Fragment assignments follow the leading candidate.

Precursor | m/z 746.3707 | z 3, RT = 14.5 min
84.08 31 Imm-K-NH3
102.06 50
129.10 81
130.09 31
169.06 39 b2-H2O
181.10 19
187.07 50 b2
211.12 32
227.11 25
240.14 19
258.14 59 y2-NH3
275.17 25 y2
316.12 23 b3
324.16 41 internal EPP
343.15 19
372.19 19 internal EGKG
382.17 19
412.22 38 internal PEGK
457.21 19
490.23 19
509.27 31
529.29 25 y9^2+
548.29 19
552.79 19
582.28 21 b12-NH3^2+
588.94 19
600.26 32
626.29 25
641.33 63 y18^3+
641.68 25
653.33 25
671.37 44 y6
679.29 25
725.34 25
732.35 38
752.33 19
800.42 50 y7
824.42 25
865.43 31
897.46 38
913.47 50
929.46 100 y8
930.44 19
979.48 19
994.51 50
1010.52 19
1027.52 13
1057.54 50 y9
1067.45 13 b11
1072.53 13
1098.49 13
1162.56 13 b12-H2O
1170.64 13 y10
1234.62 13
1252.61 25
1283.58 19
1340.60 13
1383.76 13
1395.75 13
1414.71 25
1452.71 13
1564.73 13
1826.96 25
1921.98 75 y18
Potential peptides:
#1 EGEPPEGKGEGLKEEEGPLQK (prob. 0.90)
Modified residues: none; Molecular formula: C95H153N25O37; Calculated monoisotopic mass: 2236.0859 Da; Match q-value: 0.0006; Protein match: Filensin (BFSP1, Q06002); Residues: 600-620; Observed mass: 2236.090 Da

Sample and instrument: Sample from Bos taurus. Digestion of the proteins employed trypsin. Measured on TripleTOF 5600.